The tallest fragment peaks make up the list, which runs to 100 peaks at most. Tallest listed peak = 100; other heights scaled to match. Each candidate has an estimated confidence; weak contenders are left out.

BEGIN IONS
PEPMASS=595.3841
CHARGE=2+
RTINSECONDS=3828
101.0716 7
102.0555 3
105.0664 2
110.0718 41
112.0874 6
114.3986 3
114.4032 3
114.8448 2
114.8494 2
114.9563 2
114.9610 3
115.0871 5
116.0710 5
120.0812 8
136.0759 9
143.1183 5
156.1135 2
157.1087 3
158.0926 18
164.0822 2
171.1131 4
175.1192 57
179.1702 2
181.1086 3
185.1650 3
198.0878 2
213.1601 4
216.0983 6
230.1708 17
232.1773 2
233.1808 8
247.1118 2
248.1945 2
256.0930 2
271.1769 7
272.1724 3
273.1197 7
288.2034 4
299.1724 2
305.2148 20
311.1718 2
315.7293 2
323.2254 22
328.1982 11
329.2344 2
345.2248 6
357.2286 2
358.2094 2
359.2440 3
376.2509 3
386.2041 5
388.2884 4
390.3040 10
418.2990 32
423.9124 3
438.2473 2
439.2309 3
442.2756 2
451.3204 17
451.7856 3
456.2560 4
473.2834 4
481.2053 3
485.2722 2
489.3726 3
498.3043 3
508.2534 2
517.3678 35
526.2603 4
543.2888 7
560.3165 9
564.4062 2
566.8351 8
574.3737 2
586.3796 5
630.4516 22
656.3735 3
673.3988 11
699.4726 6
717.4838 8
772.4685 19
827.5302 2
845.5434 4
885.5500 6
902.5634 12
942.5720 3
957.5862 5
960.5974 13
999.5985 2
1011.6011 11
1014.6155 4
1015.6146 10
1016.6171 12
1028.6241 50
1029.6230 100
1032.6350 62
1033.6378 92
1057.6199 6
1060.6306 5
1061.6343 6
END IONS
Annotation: 175.12 is y1 +R, 288.20 is y2 +L, 345.22 is y3 +G, 473.28 is y4 +Q, 560.32 is y5 +S, 673.40 is y6 +I, 772.47 is y7 +V, 418.30 is b1 +[+304.2071]-L, 517.37 is b2 +V, 630.45 is b3 +I, 717.48 is b4 +S, 845.54 is b5 +Q, 902.56 is b6 +G, 157.11 is y1-18, 158.09 is y1-17, 271.18 is y2-17, 328.20 is y3-17, 456.26 is y4-17, 543.29 is y5-17, 656.37 is y6-17, 699.47 is b4-18, 827.53 is b5-18, 390.30 is a1, 489.37 is a2, 586.38 is precursor-18(2+), 273.12 is internal SQG, 299.17 is internal QGL, 386.20 is internal ISQG, 101.07 is imm Q, 112.09 is imm R-17, 305.21 is whole tag
Assignment: [+304.2071]-LVISQGLR (confidence 99%)
Modified residues: a TMTpro tag on the N-terminus | Theoretical neutral mass: 1188.7515 Da | Explained intensity: 35% | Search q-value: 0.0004 | From protein: Mitochondrial potassium channel ATP-binding subunit (ABCB8, Q9NUT2) | Position in protein: 268-275 | Neutral mass: 1188.754 Da | Residues the ladder does not order: none

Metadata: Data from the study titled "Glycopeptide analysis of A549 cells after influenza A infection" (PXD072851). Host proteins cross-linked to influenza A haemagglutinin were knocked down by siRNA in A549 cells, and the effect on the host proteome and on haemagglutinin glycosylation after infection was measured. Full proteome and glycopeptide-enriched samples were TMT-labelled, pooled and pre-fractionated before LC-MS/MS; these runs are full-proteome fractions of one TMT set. Recorded for this sample: organism: Homo sapiens; influenza A virus; strain: A549; material: cells; fraction: F13. Digest: trypsin. Method used for fragmentation: HCD.